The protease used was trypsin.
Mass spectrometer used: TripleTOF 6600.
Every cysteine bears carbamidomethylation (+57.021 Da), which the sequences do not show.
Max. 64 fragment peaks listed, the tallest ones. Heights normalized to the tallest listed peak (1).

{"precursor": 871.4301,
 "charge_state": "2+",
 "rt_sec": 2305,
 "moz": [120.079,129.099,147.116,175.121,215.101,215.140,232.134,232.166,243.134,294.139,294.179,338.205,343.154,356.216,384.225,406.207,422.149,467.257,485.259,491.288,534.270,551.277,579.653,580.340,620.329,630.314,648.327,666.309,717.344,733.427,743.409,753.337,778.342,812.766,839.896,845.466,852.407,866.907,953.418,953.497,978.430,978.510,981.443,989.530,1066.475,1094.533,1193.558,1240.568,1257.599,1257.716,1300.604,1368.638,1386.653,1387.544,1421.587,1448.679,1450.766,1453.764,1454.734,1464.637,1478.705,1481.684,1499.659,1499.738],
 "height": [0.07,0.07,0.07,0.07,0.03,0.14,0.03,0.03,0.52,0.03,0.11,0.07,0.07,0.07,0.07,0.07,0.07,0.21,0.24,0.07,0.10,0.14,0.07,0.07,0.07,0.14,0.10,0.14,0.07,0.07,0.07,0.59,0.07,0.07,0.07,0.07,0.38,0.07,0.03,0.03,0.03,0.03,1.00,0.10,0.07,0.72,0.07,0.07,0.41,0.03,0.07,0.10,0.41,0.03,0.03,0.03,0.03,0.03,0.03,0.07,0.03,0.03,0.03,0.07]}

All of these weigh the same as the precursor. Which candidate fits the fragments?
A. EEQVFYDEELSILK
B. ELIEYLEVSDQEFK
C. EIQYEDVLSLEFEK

Option: B; peptide: ELIEYLEVSDQEFK.

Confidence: 99%
Labelled peaks:
120.079 → immonium F
147.116 → y1
215.140 → a2
243.134 → b2
294.179 → y2
338.205 → b3-H2O
356.216 → b3
467.257 → b4-H2O
485.259 → b4
551.277 → y4
620.329 → a5
630.314 → b5-H2O
648.327 → b5
666.309 → y5
743.409 → b6-H2O
753.337 → y6
852.407 → y7
981.443 → y8
989.530 → b8
1094.533 → y9
1240.568 → y10-NH3
1257.599 → y10
1368.638 → y11-H2O
1386.653 → y11
1448.679 → b12
1499.738 → y12